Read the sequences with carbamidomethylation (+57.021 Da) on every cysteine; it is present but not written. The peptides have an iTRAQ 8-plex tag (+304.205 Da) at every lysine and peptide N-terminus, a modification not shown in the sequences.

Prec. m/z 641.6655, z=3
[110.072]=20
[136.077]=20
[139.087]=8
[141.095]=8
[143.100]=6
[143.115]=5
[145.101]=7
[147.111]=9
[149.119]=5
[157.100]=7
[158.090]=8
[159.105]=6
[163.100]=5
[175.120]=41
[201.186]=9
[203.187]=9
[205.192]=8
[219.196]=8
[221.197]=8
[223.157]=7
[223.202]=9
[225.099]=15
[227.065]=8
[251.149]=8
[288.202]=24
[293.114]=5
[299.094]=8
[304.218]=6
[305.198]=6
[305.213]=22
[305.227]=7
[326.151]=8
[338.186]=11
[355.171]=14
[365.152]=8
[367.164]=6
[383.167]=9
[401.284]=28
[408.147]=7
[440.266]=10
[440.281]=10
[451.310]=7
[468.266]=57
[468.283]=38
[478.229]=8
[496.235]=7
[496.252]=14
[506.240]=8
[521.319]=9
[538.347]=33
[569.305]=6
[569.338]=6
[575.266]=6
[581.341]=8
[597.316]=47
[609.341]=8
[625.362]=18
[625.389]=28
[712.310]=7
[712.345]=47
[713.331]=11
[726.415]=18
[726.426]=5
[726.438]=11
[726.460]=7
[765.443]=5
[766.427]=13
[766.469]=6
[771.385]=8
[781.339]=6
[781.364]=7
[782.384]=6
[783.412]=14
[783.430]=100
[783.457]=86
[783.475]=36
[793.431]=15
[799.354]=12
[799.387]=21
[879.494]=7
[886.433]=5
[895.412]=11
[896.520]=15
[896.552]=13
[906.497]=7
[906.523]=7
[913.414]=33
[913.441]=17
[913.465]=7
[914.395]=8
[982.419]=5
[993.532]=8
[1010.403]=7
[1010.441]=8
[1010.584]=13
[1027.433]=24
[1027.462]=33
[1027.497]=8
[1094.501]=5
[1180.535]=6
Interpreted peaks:
* 175.12 = y1+ +R
* 288.20 = y2+ +L
* 401.28 = y3+ +L
* 538.35 = y4+ +H
* 625.39 = y5+ +S
* 726.43 = y6+ +T
* 783.46 = y7+ +G
* 896.52 = y8+ +L
* 1010.58 = y9+ +N
* 468.28 = b1+ +Y
* 597.32 = b2+ +E
* 712.35 = b3+ +D
* 799.39 = b4+ +S
* 913.41 = b5+ +N
* 1027.46 = b6+ +N
* 158.09 = y1-NH3+
* 521.32 = y4-NH3+
* 765.44 = y7-H2O+
* 766.43 = y7-NH3+
* 879.49 = y8-NH3+
* 993.53 = y9-NH3+
* 781.36 = b4-H2O+
* 895.41 = b5-H2O+
* 1010.44 = b6-NH3+
* 1180.54 = b8-NH3+
* 440.28 = a1+
* 771.39 = a4+
* 223.16 = internal-HL-CO
* 225.10 = internal-SH
* 251.15 = internal-HL
* 383.17 = internal-GTSH
* 110.07 = imm H
* 136.08 = imm Y
* 305.21 = cleaved tag
Rank 1: YEDSNNLGTSHLLR
Probability correct: 99%
Other possibilities: none found
Mods: only the fixed ones | Formula: C75[13C]7H131N24[15N]O28 | Error: -2.8 ppm | Matched intensity: 48% | Bonds covered: 13 of 13 | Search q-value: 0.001 | Protein match: Ubiquinol-cytochrome c reductase core protein 2 (UQCRC2, A0ABI7YQ76) | Protein positions: 71-84 | Observed mass: 1921.975 Da

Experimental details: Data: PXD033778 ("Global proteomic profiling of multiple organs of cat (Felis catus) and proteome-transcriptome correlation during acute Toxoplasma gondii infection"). The sample derives from Felis catus. Conditions of this sample: time: 7 days post-infection. Digestion of the proteins employed trypsin. The data come from TripleTOF 5600.